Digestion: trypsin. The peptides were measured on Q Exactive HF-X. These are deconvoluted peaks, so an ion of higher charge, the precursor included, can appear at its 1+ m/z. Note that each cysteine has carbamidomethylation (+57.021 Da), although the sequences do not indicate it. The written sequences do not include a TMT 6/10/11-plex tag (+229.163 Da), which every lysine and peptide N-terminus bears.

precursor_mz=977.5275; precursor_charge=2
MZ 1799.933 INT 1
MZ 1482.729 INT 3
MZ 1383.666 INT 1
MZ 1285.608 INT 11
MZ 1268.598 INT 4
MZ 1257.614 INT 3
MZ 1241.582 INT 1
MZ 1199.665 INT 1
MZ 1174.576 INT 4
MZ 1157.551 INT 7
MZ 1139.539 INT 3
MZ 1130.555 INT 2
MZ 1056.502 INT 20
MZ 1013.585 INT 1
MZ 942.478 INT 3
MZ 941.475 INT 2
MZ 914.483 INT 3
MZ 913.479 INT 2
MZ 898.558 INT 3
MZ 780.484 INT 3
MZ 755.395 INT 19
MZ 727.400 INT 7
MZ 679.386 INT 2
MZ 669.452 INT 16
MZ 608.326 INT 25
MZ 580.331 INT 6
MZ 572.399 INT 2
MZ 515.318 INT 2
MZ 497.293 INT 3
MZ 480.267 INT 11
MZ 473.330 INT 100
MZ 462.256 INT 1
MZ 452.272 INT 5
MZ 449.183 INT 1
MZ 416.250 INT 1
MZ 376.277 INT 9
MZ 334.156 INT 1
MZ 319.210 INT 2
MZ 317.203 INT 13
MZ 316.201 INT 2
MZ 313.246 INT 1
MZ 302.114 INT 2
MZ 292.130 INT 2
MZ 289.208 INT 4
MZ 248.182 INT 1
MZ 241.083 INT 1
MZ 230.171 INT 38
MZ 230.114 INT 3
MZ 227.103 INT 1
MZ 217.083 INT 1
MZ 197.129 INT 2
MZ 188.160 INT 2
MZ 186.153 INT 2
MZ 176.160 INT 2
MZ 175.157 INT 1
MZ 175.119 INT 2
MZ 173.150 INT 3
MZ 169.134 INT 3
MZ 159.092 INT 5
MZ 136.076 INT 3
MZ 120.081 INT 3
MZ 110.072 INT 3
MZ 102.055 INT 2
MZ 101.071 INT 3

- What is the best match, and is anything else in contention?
  SYQFWDTQPVPK
Confidence in the match: very high

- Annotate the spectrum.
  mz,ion
101.07,imm(Q)
120.08,imm(F)
136.08,imm(Y)
159.09,imm(W)
169.13,int PV-CO
197.13,int PV
217.08,int DT
230.11,int TQ
230.17,cleaved tag
289.21,a1+
292.13,int YQ
302.11,int WD
317.20,b1+
334.16,int FW
376.28,y1+
449.18,int FWD
452.27,a2+
462.26,b2-H2O+
473.33,y2+
480.27,b2+
572.40,y3+
580.33,a3+
608.33,b3+
669.45,y4+
727.40,a4+
755.40,b4+
780.48,y5-NH3+
898.56,y6+
913.48,a5+
941.48,b5+
1013.59,y7+
1056.50,b6+
1139.54,b7-H2O+
1157.55,b7+
1199.67,y8+
1257.61,a8+
1285.61,b8+

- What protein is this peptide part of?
  Glycylpeptide N-tetradecanoyltransferase 1 (NMT1, P30419), residues 116 to 127.